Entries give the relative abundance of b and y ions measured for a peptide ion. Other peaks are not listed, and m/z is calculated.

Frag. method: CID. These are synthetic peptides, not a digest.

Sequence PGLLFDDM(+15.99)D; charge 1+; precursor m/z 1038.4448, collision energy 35
381.250 70 b4
396.107 20 y3
511.134 70 y4
528.318 280 b5
643.345 889 b6
658.202 250 y5
758.372 999 b7
771.287 130 y6
884.371 100 y7
905.407 170 b8
941.392 20 y8

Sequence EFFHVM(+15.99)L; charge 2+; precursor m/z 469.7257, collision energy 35
277.118 118 b2
279.137 646 y2
378.206 588 y3
404.178 999 b6²⁺
424.187 118 b3
515.265 411 y4
561.246 59 b4
660.314 118 b5
662.333 529 y5
807.349 529 b6

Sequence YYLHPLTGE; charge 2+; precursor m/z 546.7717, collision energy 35
205.082 140 y2
306.130 160 y3
327.134 340 b2
419.214 20 y4
440.218 80 b3
444.734 70 b7²⁺
465.240 40 y8²⁺
473.245 60 b8²⁺
516.266 779 y5
577.277 659 b4
653.325 260 y6
674.330 30 b5
766.409 999 y7
787.414 350 b6
888.461 430 b7
929.473 100 y8
945.483 220 b8

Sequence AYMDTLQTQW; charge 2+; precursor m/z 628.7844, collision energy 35
205.097 583 y1
235.108 125 b2
333.156 416 y2
366.148 42 b3
434.203 541 y3
481.175 125 b4
562.262 500 y4
582.223 291 b5
675.346 208 y5
695.307 416 b6
776.394 166 y6
823.365 666 b7
891.421 125 y7
924.413 166 b8
1052.472 999 b9

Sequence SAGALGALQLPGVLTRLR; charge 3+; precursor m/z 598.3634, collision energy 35
216.098 30 b3
287.135 60 b4
400.219 130 b5
456.293 40 y8²⁺
457.241 10 b6
512.835 50 y9²⁺
528.278 30 b7
576.864 80 y10²⁺
633.406 160 y11²⁺
641.362 20 b8
668.925 60 y12²⁺
697.436 999 y13²⁺
753.978 450 y14²⁺
789.496 40 y15²⁺
818.007 390 y16²⁺